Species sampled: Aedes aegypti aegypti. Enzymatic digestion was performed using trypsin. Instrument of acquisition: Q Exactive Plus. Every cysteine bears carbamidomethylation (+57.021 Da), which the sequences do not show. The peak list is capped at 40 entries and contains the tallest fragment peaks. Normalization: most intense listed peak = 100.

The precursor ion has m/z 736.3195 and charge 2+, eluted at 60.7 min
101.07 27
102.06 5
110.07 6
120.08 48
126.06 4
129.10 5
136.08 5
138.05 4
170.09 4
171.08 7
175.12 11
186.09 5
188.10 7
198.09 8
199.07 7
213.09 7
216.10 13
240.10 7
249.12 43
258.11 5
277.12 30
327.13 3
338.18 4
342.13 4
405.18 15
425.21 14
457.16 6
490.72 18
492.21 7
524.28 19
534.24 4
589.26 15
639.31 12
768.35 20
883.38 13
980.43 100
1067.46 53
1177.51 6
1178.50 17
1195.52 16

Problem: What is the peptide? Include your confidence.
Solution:
  FEQSPDEDVSYR (prob. 99%)

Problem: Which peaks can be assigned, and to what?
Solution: y1 +R 175.12, y2 +Y 338.18, y3 +S 425.21, y4 +V 524.28, y5 +D 639.31, y6 +E 768.35, y7 +D 883.38, y8 +P 980.43, y8^2+ 490.72, y9 +S 1067.46, y9^2+ 534.24, y10 +Q 1195.52, b2 +FE 277.12, b3 +Q 405.18, b4 +S 492.21, b5 +P 589.26, y10-18 1177.51, y10-17 1178.50, a2 249.12, int(QS-28) 188.10, int(QS-18) 198.09, int(PD) 213.09, int(QS) 216.10, int(EQ-18) 240.10, int(EQ) 258.11, int(PDE) 342.13, int(PDED) 457.16, immonium Q 101.07, immonium E 102.06, immonium F 120.08, immonium Y 136.08

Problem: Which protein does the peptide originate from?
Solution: AAEL003110-PA (AaeL_AAEL003110, Q17GD7), residues 880 to 891.

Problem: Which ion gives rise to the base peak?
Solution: Identity of m/z 980.43: y8 - the last 8 residues (PDEDVSYR), charge 1+.

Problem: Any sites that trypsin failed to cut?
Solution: The peptide contains none.

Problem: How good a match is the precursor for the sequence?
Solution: By calculation the m/z is 736.3204, which means an error of -1.3 ppm.